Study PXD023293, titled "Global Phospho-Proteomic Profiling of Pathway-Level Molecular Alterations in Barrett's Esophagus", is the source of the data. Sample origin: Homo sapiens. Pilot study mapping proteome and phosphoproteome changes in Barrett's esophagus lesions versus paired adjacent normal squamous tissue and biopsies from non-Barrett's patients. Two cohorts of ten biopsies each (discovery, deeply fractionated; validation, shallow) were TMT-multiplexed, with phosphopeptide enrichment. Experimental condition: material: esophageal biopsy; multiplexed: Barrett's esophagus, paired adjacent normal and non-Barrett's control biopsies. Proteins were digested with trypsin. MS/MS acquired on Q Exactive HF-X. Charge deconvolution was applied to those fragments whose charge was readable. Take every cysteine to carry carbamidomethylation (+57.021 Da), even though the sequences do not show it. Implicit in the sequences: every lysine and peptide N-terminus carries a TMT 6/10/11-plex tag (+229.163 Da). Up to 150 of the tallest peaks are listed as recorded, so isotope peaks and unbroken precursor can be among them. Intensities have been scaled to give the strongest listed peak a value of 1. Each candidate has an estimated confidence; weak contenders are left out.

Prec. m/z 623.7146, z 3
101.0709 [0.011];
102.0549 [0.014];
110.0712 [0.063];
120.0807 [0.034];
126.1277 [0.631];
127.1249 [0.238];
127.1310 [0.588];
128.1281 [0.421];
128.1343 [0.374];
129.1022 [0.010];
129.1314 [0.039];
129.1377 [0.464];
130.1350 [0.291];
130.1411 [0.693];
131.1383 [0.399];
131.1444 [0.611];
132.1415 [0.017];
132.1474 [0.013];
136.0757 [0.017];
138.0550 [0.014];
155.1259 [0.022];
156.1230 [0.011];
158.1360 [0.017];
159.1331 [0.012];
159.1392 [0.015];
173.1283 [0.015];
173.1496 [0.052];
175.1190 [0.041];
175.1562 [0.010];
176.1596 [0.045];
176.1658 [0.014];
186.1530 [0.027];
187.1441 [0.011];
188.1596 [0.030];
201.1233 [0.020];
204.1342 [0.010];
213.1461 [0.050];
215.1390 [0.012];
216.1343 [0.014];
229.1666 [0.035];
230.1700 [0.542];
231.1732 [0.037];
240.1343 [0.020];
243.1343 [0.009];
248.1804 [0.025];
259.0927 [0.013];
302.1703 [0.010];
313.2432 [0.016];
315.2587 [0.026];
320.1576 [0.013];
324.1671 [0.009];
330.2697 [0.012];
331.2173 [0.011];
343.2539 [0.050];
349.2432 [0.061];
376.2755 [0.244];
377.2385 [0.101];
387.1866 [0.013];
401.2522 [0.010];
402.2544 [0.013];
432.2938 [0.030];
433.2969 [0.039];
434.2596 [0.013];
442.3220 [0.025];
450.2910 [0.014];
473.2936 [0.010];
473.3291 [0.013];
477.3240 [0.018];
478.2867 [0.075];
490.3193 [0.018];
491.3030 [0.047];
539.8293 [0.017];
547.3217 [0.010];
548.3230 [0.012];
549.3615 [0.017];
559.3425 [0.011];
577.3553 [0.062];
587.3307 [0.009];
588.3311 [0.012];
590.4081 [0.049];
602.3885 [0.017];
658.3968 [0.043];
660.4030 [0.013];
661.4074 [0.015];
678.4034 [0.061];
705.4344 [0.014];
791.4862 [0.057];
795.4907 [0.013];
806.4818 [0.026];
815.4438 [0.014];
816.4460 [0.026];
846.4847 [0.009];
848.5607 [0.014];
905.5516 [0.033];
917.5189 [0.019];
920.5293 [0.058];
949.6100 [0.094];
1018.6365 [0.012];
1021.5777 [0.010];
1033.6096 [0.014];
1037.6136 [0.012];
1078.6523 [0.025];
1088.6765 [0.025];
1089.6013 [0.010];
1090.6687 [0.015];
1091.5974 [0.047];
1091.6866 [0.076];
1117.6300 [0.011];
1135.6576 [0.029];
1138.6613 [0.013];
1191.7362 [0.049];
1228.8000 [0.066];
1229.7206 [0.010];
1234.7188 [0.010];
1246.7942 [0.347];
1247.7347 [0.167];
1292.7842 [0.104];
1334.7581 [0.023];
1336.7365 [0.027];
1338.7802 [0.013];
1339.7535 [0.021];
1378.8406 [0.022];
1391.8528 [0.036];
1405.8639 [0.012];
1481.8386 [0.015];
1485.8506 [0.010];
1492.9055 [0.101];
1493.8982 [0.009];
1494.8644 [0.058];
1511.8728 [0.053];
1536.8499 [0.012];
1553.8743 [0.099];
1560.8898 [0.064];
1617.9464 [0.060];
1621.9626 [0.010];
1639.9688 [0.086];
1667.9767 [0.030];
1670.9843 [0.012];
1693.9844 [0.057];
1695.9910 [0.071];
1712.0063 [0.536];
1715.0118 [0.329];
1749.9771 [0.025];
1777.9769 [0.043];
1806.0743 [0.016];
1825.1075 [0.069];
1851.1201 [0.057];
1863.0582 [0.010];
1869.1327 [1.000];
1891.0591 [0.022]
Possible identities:
  FTVTLETKDK	confident
Explained intensity: 66%; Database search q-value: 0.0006; Source protein: Alpha-2-macroglobulin-like protein 1 (A2ML1, A8K2U0); Protein's organism: Homo sapiens; Neutral mass: 1868.122 Da
Explained peaks: y(1) +K (376.2755) | y(2) +D (491.3030) | y(3) +K (848.5607) | y(4) +T (949.6100) | y(5) +E (1078.6523) | y(5)(2+) (539.8293) | y(6) +L (1191.7362) | y(7) +T (1292.7842) | y(8) +V (1391.8528) | y(9) +T (1492.9055) | b(1) +F (377.2385) | b(2) +T (478.2867) | b(3) +V (577.3553) | b(4) +T (678.4034) | b(5) +L (791.4862) | b(6) +E (920.5293) | b(7) +T (1021.5777) | b(8) +K (1378.8406) | y(2)-H2O (473.2936) | b(3)-H2O (559.3425) | a(1) (349.2432) | a(2) (450.2910) | a(3) (549.3615) | prec (1869.1327) | Imm-E (102.0549) | Imm-F (120.0807) | tag ion (230.1700) | reporter (126.1277) | reporter (127.1249) | reporter (127.1310) | reporter (128.1281) | reporter (128.1343) | reporter (129.1314) | reporter (129.1377) | reporter (130.1350) | reporter (130.1411) | reporter (131.1383) | reporter (131.1444) | reporter M+1 (132.1415) | reporter M+1 (132.1474) | tag ion M+1 (231.1732) | y(9) M+1 (1493.8982)